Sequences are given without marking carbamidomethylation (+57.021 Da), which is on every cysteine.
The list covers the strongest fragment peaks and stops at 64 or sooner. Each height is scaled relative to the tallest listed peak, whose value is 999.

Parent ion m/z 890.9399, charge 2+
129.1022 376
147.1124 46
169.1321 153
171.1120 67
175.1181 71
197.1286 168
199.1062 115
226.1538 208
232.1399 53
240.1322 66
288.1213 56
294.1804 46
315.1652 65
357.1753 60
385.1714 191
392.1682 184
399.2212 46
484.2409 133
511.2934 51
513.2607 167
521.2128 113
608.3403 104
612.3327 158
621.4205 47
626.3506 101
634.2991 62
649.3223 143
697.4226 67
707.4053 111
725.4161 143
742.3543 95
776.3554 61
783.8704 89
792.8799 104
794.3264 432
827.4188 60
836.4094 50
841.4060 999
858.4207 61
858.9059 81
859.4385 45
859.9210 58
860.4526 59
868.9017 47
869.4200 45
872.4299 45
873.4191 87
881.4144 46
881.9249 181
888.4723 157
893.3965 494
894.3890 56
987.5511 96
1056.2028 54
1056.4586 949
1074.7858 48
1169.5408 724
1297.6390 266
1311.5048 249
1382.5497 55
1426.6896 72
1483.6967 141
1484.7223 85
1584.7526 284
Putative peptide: VPTGEKLYVCIECGR
Reliability: 99%
Matched intensity: 74% | Bonds covered: 14 of 14 | Observed mass: 1779.865 Da
Annotated peaks: 169.13 a2, 171.11 internal PT-CO, 175.12 y1, 197.13 b2, 199.11 internal PT, 232.14 y2, 288.12 internal TGE, 315.17 internal GEK, 385.17 internal PTGE, 392.17 y3, 484.24 b5, 521.21 y4, 612.33 b6, 626.35 internal PTGEKL, 634.30 y5, 649.32 y10(2+), 697.42 a7, 707.41 b7-H2O, 725.42 b7, 742.35 y12(2+), 783.87 y13-H2O(2+), 792.88 y13(2+), 794.33 y6, 841.41 y14(2+), 881.92 precursor-H2O(2+), 888.47 b8, 893.40 y7, 987.55 b9, 1056.46 y8, 1169.54 y9, 1297.64 y10, 1426.69 y11, 1483.70 y12, 1584.75 y13

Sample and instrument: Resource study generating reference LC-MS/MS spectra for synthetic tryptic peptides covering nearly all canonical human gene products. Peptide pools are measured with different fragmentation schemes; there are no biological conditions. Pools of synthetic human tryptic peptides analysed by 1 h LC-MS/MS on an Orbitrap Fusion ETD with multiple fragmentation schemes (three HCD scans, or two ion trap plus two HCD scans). Recorded for this sample: run type: standard. Fragmentation mode: HCD. Origin: chemical peptide synthesis.